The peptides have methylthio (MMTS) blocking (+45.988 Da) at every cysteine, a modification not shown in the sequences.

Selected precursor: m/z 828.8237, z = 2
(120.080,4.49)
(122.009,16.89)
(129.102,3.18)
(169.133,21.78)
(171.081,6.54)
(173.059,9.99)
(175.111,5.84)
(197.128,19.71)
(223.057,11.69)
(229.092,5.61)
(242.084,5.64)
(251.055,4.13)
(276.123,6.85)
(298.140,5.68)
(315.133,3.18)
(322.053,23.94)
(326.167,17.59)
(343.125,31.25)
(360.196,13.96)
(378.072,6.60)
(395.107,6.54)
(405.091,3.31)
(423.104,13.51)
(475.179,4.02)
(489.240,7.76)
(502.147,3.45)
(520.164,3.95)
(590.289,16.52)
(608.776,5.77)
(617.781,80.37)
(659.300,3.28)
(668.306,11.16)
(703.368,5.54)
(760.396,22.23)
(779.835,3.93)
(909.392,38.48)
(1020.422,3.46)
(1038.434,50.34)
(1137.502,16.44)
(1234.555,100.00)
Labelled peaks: 360.196 = y(3) +GQR, 489.240 = y(4) +E, 590.289 = y(5) +T, 703.368 = y(6) +L, 760.396 = y(7) +G, 909.392 = y(8) +C, 1038.434 = y(9) +E, 1137.502 = y(10) +V, 1234.555 = y(11) +P, 617.781 = y(11)(2+), 668.306 = y(12)(2+) +T, 322.053 = b(3) +GDC, 423.104 = b(4) +T, 1020.422 = y(9)-H2O, 608.776 = y(11)-H2O(2+), 659.300 = y(12)-H2O(2+), 405.091 = b(4)-H2O, 502.147 = b(5)-H2O, 395.107 = a(4), 169.133 = PV-CO internal, 197.128 = PV internal
Proposed sequence: GDCTPVECGLTEGQR
Probability: 0.99
PTMs: only the fixed ones; Theoretical neutral mass: 1655.6412 Da; Cleavages seen: 10 of 14; Taxon: Heligmosomoides polygyrus; Measured neutral mass: 1655.633 Da; Order not fixed by the main ion series: G1-C3, G13-R15

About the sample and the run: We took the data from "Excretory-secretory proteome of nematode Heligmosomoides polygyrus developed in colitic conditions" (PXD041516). Sample species: Heligmosomoides polygyrus bakeri. Sample conditions: material: excretory-secretory products; time: L4 stage (6 days post infection). The proteins were cleaved with trypsin. These spectra were measured on LTQ Orbitrap Elite.